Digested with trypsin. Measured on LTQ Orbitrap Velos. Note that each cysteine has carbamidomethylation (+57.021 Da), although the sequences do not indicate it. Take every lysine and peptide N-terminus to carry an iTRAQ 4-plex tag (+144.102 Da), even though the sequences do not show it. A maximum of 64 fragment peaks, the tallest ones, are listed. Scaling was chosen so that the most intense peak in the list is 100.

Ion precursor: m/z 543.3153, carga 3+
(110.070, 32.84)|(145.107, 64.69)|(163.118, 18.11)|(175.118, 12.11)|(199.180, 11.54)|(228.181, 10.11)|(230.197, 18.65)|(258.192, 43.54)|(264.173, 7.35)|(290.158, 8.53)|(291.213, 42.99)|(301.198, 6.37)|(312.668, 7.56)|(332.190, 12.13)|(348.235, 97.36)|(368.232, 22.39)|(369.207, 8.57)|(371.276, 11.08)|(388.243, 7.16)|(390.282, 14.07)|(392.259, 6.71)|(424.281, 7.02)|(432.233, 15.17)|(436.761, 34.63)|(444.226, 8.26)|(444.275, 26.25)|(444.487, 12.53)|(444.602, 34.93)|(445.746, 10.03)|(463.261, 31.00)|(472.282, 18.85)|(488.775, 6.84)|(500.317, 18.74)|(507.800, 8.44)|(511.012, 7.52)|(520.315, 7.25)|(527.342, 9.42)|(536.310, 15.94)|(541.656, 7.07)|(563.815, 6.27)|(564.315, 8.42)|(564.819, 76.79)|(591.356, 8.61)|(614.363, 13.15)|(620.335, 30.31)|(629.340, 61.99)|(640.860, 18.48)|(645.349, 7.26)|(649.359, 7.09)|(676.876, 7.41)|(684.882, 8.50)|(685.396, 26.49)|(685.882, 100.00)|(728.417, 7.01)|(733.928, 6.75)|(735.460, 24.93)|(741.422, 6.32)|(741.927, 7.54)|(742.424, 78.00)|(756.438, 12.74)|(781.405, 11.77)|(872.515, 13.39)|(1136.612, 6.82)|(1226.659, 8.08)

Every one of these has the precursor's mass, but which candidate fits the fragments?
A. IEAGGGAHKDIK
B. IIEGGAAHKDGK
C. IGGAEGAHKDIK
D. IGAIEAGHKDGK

Answer: B, IIEGGAAHKDGK.

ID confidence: confident
Identified fragments: H immonium (110.070), tag ion (145.107), a1 (230.197), b1 (258.192), y1 (291.213), y2 (348.235), y4²⁺ (368.232), b2 (371.276), y5²⁺ (436.761), y3 (463.261), y6²⁺ (472.282), b3 (500.317), y7²⁺ (507.800), y8²⁺ (536.310), y9²⁺ (564.819), b5 (614.363), y10-H2O²⁺ (620.335), y10²⁺ (629.340), b10²⁺ (640.860), y11-H2O²⁺ (676.876), b6 (685.396), y11²⁺ (685.882), y4 (735.460), b7 (756.438), y5 (872.515)